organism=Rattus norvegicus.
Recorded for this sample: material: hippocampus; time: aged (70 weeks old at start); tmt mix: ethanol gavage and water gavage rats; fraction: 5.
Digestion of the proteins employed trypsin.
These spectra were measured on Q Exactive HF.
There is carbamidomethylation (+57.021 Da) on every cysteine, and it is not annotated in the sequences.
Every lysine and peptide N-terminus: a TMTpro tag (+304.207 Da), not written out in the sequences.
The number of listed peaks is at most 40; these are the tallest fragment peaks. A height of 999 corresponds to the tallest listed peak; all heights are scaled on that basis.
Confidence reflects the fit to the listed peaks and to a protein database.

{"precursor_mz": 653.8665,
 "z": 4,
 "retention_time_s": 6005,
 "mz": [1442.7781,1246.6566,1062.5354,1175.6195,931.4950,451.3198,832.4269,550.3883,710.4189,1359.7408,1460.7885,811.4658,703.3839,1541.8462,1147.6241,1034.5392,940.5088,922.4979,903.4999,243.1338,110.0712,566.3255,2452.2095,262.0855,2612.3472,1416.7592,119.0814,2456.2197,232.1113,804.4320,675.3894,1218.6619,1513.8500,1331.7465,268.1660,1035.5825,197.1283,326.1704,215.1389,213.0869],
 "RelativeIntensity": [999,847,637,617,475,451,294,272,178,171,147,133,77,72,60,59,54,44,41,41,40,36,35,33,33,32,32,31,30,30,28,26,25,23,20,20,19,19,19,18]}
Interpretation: NFHEVMLALTVLETCVK
Confidence: 99%
Monoisotopic mass: 2611.4363 Da
Intensity explained: 96%
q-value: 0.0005
Source protein: Target of myb1 homolog (Chicken), isoform CRA_a (Tom1, A6JY95)
Protein's organism: Rattus norvegicus
Residues the ladder does not order: N1-F2, V11-L12
Labelled peaks:
451.3198 → y1 +K
550.3883 → y2 +V
710.4189 → y3 +C
811.4658 → y4 +T
940.5088 → y5 +E
566.3255 → b2 +NF
703.3839 → b3 +H
832.4269 → b4 +E
931.4950 → b5 +V
1062.5354 → b6 +M
1175.6195 → b7 +L
1246.6566 → b8 +A
1359.7408 → b9 +L
1460.7885 → b10 +T
922.4979 → y5-H2O
1035.5825 → y6-H2O
1442.7781 → b10-H2O
1541.8462 → b11-H2O
675.3894 → a3
804.4320 → a4
903.4999 → a5
1034.5392 → a6
1147.6241 → a7
1218.6619 → a8
1331.7465 → a9
197.1283 → int. LT-H2O
215.1389 → int. LT
243.1338 → int. LE
262.0855 → int. TC
110.0712 → imm H